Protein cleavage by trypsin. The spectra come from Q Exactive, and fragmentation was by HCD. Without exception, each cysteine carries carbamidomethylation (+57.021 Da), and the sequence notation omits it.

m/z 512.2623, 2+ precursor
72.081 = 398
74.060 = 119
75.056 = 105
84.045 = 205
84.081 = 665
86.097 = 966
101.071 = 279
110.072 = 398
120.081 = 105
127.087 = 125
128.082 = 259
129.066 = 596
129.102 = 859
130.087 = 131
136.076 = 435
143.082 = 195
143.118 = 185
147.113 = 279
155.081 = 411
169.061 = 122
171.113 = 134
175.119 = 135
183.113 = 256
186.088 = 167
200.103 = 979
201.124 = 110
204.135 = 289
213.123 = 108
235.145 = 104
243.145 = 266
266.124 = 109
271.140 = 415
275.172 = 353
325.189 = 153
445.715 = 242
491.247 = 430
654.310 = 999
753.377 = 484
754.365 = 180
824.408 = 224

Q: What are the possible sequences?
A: AGAAVYSEAGK
Conf.: secure

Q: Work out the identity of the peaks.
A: 72.081 = imm. V, 84.045 = imm. E-H2O, 84.081 = imm. K-NH3, 101.071 = a2+, 129.066 = b2+, 129.102 = y1-H2O+, 130.087 = y1-NH3+, 136.076 = imm. Y, 143.082 = int AA, 143.118 = int AV-CO, 147.113 = y1+, 171.113 = int AV, 200.103 = b3+, 204.135 = y2+, 243.145 = a4+, 271.140 = b4+, 275.172 = y3+, 491.247 = y5+, 654.310 = y6+, 753.377 = y7+, 824.408 = y8+

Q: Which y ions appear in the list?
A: y1, y2, y3, y5, y6, y7 and y8.

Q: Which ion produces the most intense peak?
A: m/z 654.310 is assigned as y6+, that is, the last 6 residues (YSEAGK), charge 1+.

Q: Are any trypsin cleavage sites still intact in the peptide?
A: No missed sites.

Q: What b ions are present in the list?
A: b2, b3 and b4.